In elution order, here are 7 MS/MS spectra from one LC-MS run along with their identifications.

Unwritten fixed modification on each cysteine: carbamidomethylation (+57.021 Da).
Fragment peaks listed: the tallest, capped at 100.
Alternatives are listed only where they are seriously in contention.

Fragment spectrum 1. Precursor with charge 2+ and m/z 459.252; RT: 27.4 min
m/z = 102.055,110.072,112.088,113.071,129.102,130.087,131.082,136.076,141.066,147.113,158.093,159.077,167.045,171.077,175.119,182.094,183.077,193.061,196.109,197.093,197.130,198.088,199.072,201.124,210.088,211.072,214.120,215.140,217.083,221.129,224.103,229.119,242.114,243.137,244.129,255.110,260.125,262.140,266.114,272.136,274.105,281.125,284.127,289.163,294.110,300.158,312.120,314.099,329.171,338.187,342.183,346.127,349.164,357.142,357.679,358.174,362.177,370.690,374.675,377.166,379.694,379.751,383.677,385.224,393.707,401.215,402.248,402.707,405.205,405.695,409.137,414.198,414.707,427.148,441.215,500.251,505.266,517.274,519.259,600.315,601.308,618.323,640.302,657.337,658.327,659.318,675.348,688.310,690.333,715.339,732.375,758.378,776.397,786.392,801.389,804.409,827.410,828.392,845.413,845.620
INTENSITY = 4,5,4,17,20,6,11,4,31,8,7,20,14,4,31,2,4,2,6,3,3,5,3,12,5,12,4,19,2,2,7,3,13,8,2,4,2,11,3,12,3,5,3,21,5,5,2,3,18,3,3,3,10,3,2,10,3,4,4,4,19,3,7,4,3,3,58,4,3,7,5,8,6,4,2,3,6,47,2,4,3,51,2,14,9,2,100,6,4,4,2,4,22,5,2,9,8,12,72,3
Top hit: LEGLKDDK
P(correct): 90%
Alternatives: none found
Fragment ions: {"102.055": "E immonium", "129.102": "y1-H2O", "130.087": "y1-NH3", "147.113": "y1", "215.140": "a2", "243.137": "b2", "244.129": "y2-H2O", "262.140": "y2", "300.158": "b3", "338.187": "y6^2", "377.166": "y3", "393.707": "y7-H2O^2", "402.707": "y7^2", "505.266": "y4", "601.308": "y5-NH3", "786.392": "y7-H2O", "804.409": "y7"}

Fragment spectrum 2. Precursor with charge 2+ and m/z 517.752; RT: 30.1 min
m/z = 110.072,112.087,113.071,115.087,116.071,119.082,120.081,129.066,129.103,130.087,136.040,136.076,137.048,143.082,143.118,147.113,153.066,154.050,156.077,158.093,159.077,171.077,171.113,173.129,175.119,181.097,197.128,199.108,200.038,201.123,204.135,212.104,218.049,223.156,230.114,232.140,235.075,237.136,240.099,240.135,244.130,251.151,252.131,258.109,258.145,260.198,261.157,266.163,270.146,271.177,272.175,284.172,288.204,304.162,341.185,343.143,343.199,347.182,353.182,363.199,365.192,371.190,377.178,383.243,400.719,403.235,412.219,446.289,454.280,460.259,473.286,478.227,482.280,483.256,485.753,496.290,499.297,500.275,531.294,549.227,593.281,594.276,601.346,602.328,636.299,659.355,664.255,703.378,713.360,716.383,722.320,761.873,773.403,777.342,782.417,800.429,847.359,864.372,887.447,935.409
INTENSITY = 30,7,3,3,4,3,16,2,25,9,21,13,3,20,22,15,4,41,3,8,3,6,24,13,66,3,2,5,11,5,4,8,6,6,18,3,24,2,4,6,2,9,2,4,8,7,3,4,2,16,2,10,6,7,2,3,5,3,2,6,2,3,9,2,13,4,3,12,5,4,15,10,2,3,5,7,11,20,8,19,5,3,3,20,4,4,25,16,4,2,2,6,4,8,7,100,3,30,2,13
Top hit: SM(+15.99)PTAAAVDR
P(correct): 99%
Alternatives: none found
Fragment ions: {"112.087": "R-NH3 immonium", "158.093": "y1-NH3", "171.077": "b2-CH4SO", "175.119": "y1", "235.075": "b2", "244.130": "TAA internal", "270.146": "PTA internal", "341.185": "PTAA internal", "400.719": "y8^2", "412.219": "PTAAA internal", "485.753": "parent-CH4SO^2", "531.294": "y5", "602.328": "y6", "703.378": "y7", "782.417": "y8-H2O", "800.429": "y8"}
Apparently also in the isolation window: VASLDGDSDR [z=2] - b2 171.113, b3 258.145, y3 377.178, y5 549.227, y6 664.255, y7 777.342, y8 864.372, y9 935.409

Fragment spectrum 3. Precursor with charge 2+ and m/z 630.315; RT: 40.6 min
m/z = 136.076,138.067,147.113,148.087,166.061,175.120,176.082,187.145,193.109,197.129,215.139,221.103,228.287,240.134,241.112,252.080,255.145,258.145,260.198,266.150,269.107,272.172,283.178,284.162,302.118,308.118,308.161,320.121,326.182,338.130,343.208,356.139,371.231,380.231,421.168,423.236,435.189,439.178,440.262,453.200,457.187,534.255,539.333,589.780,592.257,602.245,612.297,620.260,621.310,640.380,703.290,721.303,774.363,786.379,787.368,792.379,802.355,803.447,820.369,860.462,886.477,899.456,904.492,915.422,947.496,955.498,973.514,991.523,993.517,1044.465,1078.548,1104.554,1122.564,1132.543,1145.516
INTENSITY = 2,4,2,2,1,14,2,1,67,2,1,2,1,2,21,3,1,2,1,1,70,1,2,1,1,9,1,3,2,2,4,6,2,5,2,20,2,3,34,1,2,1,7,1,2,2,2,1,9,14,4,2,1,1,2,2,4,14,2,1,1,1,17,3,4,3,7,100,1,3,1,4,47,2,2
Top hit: HMSTYTVPPAR
P(correct): 99%
Alternatives: none found
Fragment ions: {"136.076": "Y immonium", "175.120": "y1", "197.129": "VP internal", "241.112": "a2", "266.150": "PPA internal", "269.107": "b2", "326.182": "y3-NH3", "338.130": "b3-H2O", "343.208": "y3", "356.139": "b3", "423.236": "y4-NH3", "439.178": "b4-H2O", "440.262": "y4", "453.200": "STYT internal", "457.187": "b4", "534.255": "b10-H2O^2", "539.333": "y5", "602.245": "b5-H2O", "621.310": "parent-H2O^2", "640.380": "y6", "703.290": "b6-H2O", "721.303": "b6", "802.355": "b7-H2O", "803.447": "y7", "820.369": "b7", "886.477": "y8-H2O", "904.492": "y8", "973.514": "y9-H2O", "991.523": "y9", "1104.554": "y10-H2O", "1122.564": "y10"}

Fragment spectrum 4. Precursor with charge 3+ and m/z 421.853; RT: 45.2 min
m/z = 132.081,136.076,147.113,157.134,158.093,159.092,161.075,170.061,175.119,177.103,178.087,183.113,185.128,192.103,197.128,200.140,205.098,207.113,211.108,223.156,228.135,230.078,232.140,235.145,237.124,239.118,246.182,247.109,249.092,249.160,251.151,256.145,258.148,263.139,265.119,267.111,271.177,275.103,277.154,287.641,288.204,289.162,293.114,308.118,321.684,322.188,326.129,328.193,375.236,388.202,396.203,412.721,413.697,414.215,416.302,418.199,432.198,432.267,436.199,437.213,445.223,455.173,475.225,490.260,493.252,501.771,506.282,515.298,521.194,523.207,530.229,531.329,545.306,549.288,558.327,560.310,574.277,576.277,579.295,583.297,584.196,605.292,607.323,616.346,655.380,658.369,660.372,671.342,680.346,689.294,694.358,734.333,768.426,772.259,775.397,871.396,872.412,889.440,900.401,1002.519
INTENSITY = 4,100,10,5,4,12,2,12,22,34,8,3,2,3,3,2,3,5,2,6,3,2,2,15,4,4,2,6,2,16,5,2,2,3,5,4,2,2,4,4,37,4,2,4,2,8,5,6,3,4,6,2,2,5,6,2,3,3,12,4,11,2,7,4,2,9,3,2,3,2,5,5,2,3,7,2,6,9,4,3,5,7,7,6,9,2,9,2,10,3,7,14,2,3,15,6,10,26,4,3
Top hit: GFGMHEDSDLR
P(correct): 99%
Alternatives: none found
Fragment ions: {"158.093": "y1-NH3", "175.119": "y1", "177.103": "a2", "205.098": "b2", "237.124": "y4-NH3^2", "271.177": "y2-NH3", "288.204": "y2", "326.129": "GMH internal", "436.199": "y7^2", "455.173": "GMHE internal", "490.260": "y4", "530.229": "y9^2", "605.292": "y5", "734.333": "y6", "871.396": "y7"}
Apparently also in the isolation window: VYLNDEDKLR [z=3] - b2 263.139, y3 416.302, y4 531.329, y5 660.372, y6 775.397, y7 889.440, y8 1002.519

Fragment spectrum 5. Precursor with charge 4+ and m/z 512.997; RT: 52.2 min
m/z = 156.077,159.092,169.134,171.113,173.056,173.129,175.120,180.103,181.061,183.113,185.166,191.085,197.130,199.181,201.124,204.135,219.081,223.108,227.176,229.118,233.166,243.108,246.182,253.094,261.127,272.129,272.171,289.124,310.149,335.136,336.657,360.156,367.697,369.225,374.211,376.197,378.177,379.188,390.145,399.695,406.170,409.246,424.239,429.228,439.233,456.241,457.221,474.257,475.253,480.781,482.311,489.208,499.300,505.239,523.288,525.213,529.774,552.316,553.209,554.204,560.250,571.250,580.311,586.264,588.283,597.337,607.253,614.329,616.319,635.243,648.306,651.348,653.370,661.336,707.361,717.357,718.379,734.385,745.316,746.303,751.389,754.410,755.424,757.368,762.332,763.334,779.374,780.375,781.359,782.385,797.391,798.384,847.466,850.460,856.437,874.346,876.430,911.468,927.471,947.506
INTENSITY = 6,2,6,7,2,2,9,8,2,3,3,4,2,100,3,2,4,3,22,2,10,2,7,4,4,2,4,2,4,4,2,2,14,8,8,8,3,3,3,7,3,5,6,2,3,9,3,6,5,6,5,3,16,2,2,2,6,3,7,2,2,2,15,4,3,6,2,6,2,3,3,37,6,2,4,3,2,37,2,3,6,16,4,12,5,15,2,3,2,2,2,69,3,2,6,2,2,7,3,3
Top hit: TAHFECQVEPVHDPNLR
P(correct): 90%
Alternatives: none found
Fragment ions: {"175.120": "y1", "310.149": "b3", "376.197": "y6^2", "429.228": "a4", "457.221": "b4", "474.257": "y8^2", "499.300": "y4", "529.774": "y9-H2O^2", "586.264": "b5", "614.329": "y5", "746.303": "b6", "751.389": "y6", "850.460": "y7", "874.346": "b7", "947.506": "y8"}
Apparently also in the isolation window: LIM(+15.99)AGNYVK [z=2] - b2 227.176, y2 246.182, b3 374.211, y3 409.246, y4 523.288, y5 580.311, y6 651.348, b7 779.374, y7 798.384, y8 911.468

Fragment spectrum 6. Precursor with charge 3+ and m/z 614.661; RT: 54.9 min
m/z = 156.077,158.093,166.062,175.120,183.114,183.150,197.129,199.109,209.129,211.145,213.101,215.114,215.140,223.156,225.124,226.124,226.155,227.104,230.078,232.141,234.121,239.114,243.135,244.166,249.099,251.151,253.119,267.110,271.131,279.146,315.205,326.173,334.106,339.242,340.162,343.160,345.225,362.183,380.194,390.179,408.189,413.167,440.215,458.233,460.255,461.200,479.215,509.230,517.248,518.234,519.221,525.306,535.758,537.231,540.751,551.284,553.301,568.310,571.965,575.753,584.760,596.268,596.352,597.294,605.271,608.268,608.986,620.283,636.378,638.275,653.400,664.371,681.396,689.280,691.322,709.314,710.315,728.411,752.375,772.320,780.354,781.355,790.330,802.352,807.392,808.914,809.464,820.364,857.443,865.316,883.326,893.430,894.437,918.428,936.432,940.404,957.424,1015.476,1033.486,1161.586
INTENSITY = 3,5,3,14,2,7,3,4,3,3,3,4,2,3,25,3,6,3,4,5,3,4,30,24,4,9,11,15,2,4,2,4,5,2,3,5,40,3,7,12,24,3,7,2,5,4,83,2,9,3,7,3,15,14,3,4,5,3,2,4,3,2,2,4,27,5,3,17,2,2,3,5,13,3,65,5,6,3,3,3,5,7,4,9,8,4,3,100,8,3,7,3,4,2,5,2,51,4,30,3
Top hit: KPIDNLKPEGEFETPK
P(correct): 90%
Alternatives: none found
Fragment ions: {"209.129": "b2-NH3", "226.155": "b2", "244.166": "y2", "339.242": "b3", "517.248": "y9^2", "551.284": "b5-NH3", "568.310": "b5", "571.965": "y15^3", "608.986": "parent-NH3^3", "653.400": "a6", "664.371": "b6-NH3", "681.396": "b6", "752.375": "y13^2", "807.392": "y7", "808.914": "y14^2", "857.443": "y15^2", "918.428": "y8-H2O", "936.432": "y8", "1015.476": "y9-H2O", "1033.486": "y9", "1161.586": "y10"}

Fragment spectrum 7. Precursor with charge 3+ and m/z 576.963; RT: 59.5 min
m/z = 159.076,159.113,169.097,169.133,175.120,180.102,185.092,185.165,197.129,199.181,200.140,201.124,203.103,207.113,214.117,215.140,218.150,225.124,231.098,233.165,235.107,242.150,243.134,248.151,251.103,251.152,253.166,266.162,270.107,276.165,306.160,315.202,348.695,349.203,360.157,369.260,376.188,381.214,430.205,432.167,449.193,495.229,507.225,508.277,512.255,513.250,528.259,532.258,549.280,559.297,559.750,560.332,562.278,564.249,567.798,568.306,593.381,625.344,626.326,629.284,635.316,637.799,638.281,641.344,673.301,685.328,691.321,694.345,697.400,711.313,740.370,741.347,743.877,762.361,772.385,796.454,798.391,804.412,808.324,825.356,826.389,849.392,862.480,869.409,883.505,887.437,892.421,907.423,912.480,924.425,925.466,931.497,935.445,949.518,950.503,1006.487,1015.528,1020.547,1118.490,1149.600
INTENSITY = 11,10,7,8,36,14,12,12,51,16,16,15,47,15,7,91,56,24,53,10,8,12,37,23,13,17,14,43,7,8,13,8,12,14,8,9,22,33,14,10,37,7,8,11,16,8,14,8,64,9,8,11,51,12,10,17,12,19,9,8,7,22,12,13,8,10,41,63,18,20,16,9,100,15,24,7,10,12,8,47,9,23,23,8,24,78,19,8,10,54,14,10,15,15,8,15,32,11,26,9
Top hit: EIVLRPGDSAELNCR
P(correct): 99%
Alternatives: none found
Fragment ions: {"175.120": "y1", "215.140": "a2", "225.124": "b2-H2O", "243.134": "b2", "270.107": "PGD internal", "369.260": "VLR internal", "432.167": "y3-NH3", "449.193": "y3", "559.750": "y10^2", "562.278": "y4", "593.381": "b5-H2O", "629.284": "y11-NH3^2", "637.799": "y11^2", "691.321": "y5", "694.345": "y12^2", "743.877": "y13^2", "762.361": "y6", "849.392": "y7", "862.480": "b8-H2O", "949.518": "b9-H2O", "950.503": "b9-NH3", "1020.547": "b10-H2O", "1118.490": "y10", "1149.600": "b11-H2O"}
Apparently also in the isolation window: TEVNFEEMR [z=2] - b2 231.098, y2 306.160, y4 564.249, y5 711.313, y6 825.356, y7 924.425

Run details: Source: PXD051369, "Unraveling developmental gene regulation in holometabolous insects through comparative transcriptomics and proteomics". The material is from Bombyx mori. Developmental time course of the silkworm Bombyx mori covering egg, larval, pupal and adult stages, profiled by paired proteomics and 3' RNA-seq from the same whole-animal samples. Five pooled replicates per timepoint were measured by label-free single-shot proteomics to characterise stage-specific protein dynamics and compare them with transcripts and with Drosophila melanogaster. Experimental condition: material: whole animal; time: pupa, day 3 post-pupation; stage: pupa. enzyme=trypsin. Instrument: Orbitrap Exploris 480, HCD.